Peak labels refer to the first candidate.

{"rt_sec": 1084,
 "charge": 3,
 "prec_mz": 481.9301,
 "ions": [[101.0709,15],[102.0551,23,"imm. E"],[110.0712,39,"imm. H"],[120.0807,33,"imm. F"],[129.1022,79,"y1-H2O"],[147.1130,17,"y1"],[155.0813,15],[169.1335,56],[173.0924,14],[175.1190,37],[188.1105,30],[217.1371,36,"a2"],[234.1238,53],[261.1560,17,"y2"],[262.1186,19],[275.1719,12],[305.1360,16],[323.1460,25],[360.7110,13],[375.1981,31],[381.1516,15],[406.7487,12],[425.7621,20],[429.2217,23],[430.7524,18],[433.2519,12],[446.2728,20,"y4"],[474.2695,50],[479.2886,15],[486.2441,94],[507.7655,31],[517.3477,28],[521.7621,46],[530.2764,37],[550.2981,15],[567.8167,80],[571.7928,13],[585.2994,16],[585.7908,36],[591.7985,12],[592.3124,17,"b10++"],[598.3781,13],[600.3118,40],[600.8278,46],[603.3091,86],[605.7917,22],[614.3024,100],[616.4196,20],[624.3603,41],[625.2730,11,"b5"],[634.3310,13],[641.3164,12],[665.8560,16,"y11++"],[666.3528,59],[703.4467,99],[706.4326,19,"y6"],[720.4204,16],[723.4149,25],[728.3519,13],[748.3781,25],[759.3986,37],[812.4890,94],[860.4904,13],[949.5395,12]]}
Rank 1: LMNEHIFIGKNK 0.90
Elemental formula: C65H106N18O17S; Calculated monoisotopic mass: 1442.7704 Da; Explained intensity: 16%; Protein's organism: Akkermansia muciniphila; Order not shown by the fragments: M2-H5, F7-I8, G9-K10

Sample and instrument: In terms of species, the sample is from Akkermansia muciniphila ATCC BAA-835. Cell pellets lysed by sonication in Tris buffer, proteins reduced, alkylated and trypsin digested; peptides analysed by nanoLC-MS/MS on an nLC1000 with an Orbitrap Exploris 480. The sample: strain: MucT (ATCC BAA-835); material: cells; medium: basal medium; treatment: vehicle control; time: 12 h. The protease used was trypsin. Fragmentation by HCD; spectra measured on Orbitrap Exploris 480.